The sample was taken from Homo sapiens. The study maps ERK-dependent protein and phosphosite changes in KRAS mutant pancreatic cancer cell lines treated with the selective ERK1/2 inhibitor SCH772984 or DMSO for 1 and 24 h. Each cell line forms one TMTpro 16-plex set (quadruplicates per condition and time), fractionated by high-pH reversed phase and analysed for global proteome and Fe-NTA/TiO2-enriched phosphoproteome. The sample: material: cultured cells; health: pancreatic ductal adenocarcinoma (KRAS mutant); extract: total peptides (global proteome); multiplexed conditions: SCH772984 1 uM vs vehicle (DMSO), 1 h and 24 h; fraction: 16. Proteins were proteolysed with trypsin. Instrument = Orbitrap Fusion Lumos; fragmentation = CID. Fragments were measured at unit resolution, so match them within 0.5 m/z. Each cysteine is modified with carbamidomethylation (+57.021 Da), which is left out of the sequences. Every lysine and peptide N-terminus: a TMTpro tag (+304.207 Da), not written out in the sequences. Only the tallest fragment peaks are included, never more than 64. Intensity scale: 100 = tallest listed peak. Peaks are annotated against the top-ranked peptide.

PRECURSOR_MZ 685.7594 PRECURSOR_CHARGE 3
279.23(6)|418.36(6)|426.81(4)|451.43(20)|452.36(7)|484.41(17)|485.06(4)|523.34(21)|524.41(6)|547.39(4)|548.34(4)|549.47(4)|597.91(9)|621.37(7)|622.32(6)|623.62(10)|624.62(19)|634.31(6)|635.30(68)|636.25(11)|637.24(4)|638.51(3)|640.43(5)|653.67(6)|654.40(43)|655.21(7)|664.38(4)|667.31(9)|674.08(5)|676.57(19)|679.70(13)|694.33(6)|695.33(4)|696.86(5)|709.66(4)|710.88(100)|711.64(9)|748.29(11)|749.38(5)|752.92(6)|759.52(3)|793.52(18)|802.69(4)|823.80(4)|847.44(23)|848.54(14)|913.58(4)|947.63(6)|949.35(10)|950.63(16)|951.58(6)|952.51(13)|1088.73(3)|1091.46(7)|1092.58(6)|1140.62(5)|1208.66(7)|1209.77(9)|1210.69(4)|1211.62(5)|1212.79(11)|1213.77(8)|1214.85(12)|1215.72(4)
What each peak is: 451.43 y1 +K, 635.30 y3 +PS, 748.29 y4 +L, 1088.73 y7 +INL, 426.81 b2²⁺ +KD, 484.41 b3²⁺ +D, 597.91 b5²⁺ +IN, 654.40 b6²⁺ +L, 710.88 b7²⁺ +L, 759.52 b8²⁺ +P, 949.35 b3-H2O, 679.70 p-H2O³⁺, 452.36 y1 M+1, 636.25 y3 M+1, 749.38 y4 M+1
Plausible peptides:
1) KDDINLLPSK (prob. 99%)
Formula: C74[13C]21H162N16[15N]6O26 | Mass error: +0.3 ppm | Matched intensity: 46% | Bond coverage: 7 of 9 | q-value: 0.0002 | Organism: Homo sapiens | Observed mass: 2054.256 Da